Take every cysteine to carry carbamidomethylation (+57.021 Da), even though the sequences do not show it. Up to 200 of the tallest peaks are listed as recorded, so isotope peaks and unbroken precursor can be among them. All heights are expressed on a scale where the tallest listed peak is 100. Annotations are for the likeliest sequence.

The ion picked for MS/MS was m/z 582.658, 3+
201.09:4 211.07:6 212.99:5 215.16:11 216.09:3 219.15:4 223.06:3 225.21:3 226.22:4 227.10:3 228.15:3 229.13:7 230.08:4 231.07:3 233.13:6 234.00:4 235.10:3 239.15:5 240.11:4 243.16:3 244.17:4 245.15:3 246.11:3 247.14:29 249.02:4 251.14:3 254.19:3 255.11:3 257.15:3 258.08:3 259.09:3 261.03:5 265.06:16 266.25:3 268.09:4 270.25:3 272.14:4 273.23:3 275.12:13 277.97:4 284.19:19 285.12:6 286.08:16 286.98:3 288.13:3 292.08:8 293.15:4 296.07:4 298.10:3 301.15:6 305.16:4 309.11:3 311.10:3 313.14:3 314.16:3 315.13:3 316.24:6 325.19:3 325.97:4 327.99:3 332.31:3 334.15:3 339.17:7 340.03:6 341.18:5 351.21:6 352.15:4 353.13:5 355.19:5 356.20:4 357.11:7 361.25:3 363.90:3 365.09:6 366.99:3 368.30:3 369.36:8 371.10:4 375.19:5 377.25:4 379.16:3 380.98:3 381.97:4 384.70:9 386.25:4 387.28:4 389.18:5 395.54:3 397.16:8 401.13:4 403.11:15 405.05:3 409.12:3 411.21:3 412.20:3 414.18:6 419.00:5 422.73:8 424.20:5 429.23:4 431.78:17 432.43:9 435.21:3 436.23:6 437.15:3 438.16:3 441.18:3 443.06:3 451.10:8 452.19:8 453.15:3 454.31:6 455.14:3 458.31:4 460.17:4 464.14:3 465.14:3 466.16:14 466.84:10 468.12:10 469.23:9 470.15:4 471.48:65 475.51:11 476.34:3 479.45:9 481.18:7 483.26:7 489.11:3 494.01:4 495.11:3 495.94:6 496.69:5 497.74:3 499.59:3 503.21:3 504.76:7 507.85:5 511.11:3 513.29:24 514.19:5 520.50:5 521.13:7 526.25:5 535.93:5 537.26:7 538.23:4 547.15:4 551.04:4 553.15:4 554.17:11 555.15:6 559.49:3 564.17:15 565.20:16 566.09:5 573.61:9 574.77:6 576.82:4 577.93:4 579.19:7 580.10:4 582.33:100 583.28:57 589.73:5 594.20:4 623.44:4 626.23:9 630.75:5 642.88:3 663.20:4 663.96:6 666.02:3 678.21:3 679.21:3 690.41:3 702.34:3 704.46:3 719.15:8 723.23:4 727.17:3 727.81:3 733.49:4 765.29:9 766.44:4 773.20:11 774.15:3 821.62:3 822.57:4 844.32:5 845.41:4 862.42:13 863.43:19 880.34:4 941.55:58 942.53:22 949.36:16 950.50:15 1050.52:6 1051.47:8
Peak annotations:
y4 513.29
y7^2+ 422.73
y8 941.55
y8^2+ 471.48
y9^2+ 521.13
b2-18 275.12
a2 265.06
b7^2+ or b3-18 403.11
y4 13C 514.19
y8 13C 942.53
Proposed sequence: EYQGDLVPAFLPLKR
Conf.: 99%
Explained intensity: 17%
Backbone bonds with an ion: 4 of 14
Neutral mass: 1744.952 Da

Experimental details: The biological source of the sample is Bacillus subtilis subsp. subtilis NCIB 3610 = ATCC 6051 = DSM 10. Experimental condition: strain: NCIB 3610; material: pellicle biofilm cells; time: 32 h. Cleaved with trypsin. Fragmentation = HCD. Fragment m/z values are accurate only to about 0.5.